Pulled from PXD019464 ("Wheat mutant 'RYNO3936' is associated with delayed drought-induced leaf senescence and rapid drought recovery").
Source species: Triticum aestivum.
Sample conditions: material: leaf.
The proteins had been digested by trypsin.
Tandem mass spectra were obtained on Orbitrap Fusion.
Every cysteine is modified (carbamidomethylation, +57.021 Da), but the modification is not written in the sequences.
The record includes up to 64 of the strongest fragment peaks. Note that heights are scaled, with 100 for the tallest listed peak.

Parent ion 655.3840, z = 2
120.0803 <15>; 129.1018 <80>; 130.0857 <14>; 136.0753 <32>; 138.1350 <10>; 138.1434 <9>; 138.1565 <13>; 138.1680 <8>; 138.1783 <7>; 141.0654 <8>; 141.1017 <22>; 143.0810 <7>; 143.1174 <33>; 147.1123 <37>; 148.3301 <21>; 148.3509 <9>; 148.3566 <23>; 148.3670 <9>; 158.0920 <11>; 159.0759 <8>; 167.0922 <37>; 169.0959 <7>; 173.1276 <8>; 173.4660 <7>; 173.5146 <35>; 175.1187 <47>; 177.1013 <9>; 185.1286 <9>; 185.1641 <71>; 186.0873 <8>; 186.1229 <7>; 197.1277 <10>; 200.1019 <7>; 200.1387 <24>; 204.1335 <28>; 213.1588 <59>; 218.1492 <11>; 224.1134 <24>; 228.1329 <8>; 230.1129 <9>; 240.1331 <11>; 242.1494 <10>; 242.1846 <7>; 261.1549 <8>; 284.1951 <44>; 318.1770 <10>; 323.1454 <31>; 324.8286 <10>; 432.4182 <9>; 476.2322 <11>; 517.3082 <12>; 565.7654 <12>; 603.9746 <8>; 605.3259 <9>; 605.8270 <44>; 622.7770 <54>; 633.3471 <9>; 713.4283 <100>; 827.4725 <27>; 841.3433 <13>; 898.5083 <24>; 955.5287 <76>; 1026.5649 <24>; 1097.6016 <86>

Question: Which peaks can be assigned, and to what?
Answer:
- y1, 175.1187
- y4, 517.3082
- y6, 713.4283
- y7, 827.4725
- y8, 898.5083
- y9, 955.5287
- y10, 1026.5649
- y11, 1097.6016
- b2, 213.1588
- b3, 284.1951
- y1-NH3, 158.0920
- a2, 185.1641
- internal-AA, 143.0810
- internal-IA, 185.1286
- internal-AN, 186.0873
- internal-PV, 197.1277
- internal-AAG, 200.1019
- internal-VQ-CO, 200.1387
- internal-VQ, 228.1329
- internal-QI, 242.1494

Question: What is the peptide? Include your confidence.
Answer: VIAAGANPVQITR
Chance of being right: 0.99
Also possible: nothing close